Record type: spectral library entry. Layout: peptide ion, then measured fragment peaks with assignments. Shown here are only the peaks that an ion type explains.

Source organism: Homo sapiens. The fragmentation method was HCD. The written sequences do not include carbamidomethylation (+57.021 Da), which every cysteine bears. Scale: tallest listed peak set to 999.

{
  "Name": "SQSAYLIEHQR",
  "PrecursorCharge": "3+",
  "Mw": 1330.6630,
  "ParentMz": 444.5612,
  "moz": [110.072,131.082,136.076,159.077,175.119,198.088,199.072,207.113,216.098,220.622,235.108,239.114,249.099,249.160,266.125,267.109,276.138,277.155,286.151,303.178,322.140,341.685,348.194,380.194,398.228,423.211,435.225,440.237,479.760,515.278,551.269,558.796,569.280,665.339,682.364,795.448,958.513],
  "rel_int": [108,100,999,67,229,53,124,104,293,62,96,186,74,219,53,51,53,115,68,181,365,109,38,41,129,71,100,646,121,44,112,50,886,67,953,466,150],
  "label": ["immonium H","internal-SA-CO","immonium Y","internal-SA","y1","b2-H2O","b2-NH3","internal-AY-CO","b2","y3++","internal-AY","internal-EH-CO","internal-EH-H2O","internal-YL-CO","internal-HQ","internal-EH","y4-H2O++","internal-YL","y2-NH3","y2","internal-SAY","y5++","internal-AYL","internal-IEH","y6++","y3-NH3","internal-SAYL","y3","y7++","y8++","y4-H2O","y9++","y4","y5-NH3","y5","y6","y7"]
}
Chance of being right: 99%

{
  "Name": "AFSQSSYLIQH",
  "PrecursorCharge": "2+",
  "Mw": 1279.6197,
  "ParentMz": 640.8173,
  "moz": [110.072,120.081,136.076,156.077,191.118,198.088,216.098,219.113,223.109,235.109,242.150,249.159,251.103,266.125,267.109,277.156,284.136,288.134,303.131,306.144,320.125,338.135,355.235,364.188,397.220,416.191,451.219,477.272,479.243,510.305,673.369,760.401,829.423,847.433,958.468,1062.524],
  "rel_int": [203,992,115,587,999,93,325,404,36,68,45,35,66,220,468,57,216,53,72,81,106,90,39,113,273,36,141,41,65,193,132,190,64,367,100,138],
  "label": ["immonium H","immonium F","immonium Y","y1","a2","internal-SQ-H2O","internal-SQ","b2","internal-SY-CO","internal-FS","internal-IQ","internal-YL-CO","internal-SY","y2-H2O","y2-NH3","internal-YL","y2","b3-H2O","internal-SQS","b3","internal-SSY-H2O","internal-SSY","internal-LIQ","internal-SYL","y3","b4-H2O","internal-SSYL","internal-SYLI","y8-H2O++","y4","y5","y6","y7-H2O","y7","y8-NH3","y9"]
}
Chance of being right: 99%